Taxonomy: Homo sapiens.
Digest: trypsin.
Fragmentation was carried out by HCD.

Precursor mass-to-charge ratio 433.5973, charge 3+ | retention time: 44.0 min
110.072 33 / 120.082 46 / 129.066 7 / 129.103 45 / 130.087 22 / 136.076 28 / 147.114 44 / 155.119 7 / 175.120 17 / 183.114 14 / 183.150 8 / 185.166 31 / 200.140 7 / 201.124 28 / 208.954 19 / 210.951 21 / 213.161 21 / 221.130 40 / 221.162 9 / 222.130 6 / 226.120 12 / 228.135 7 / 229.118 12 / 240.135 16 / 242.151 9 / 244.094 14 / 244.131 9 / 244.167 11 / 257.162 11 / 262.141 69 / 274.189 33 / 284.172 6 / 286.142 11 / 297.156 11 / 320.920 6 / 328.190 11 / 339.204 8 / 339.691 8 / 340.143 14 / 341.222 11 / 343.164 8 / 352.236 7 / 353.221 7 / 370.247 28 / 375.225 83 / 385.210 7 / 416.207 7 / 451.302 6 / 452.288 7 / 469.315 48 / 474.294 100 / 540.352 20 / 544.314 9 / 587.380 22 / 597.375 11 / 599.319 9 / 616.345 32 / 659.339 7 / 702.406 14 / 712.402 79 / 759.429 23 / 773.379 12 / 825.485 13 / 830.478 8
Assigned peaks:
- 129.07: int AG
- 129.10: y1-H2O
- 130.09: y1-NH3
- 147.11: y1
- 185.17: int LV-CO
- 201.12: int DI-CO
- 213.16: int LV
- 228.14: int VAG
- 229.12: int DI
- 240.14: b2-NH3
- 242.15: int QL
- 244.09: int AGD
- 244.13: y2-H2O
- 257.16: b2
- 262.14: y2
- 286.14: int GDI
- 328.19: int DIV
- 341.22: int QLV
- 343.16: int VAGD
- 352.24: b3-H2O
- 353.22: b3-NH3
- 370.25: b3
- 375.23: y3
- 385.21: int GDIV
- 451.30: b4-H2O
- 452.29: b4-NH3
- 469.32: b4
- 474.29: y4
- 540.35: b5
- 587.38: y5
- 597.38: b6
- 702.41: y6
- 712.40: b7
- 759.43: y7
- 825.49: b8
Best candidate: KQLVAGDIVLDK
Assignment confidence: 99%
Theoretical neutral mass: 1297.7606 Da; Precursor mass error: +7.3 ppm; Share of listed intensity explained: 66%; Cleavages seen: 10 of 11; Stretches of unproven order: K1-Q2